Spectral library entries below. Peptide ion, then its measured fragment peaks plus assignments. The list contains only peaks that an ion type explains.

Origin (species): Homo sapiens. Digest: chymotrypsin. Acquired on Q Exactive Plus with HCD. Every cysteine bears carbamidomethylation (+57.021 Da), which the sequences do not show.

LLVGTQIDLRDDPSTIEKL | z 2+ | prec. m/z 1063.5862
199.180:251 = a(2)
227.175:436 = b(2)
240.134:386 = internal EK-H2O
258.145:103 = internal EK
260.196:417 = y(2)
371.229:175 = y(3)-H2O
389.239:213 = y(3)
500.243:70 = internal DLRD
502.322:84 = y(4)
528.266:96 = internal PSTIE
612.370:64 = b(6)
656.360:103 = internal PSTIEK
787.454:774 = y(7)
803.922:110 = b(15)-H2O^2
900.968:119 = y(16)^2
902.489:61 = y(8)
950.503:185 = y(17)^2
1007.046:149 = y(18)^2
1054.585:181 = p-H2O^2
1224.697:128 = b(11)
1286.695:167 = y(11)
1339.721:1000 = b(12)
1401.722:94 = y(12)
1514.808:80 = y(13)
1624.851:95 = b(15)
1709.944:61 = a(16)
1737.936:169 = b(16)
1800.930:92 = y(16)
1866.985:199 = b(17)
Reliability: 99%

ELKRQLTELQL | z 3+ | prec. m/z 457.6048
101.071:355 = Imm-Q
102.055:142 = a(1)
132.102:1000 = y(1)
215.138:351 = a(2)
225.123:149 = b(2)-H2O
231.097:186 = internal TE
242.149:144 = y(2)-H2O
243.133:560 = b(2)
426.259:162 = b(7)-H2O^2
435.263:87 = b(7)^2
490.778:381 = b(8)-H2O^2
499.784:380 = b(8)^2
547.322:284 = b(9)-H2O^2
556.329:299 = b(9)^2
564.840:264 = y(9)^2
620.349:92 = b(10)^2
768.466:103 = b(6)
869.519:123 = b(7)
980.545:92 = b(8)-H2O
998.559:201 = b(8)
Reliability: 99%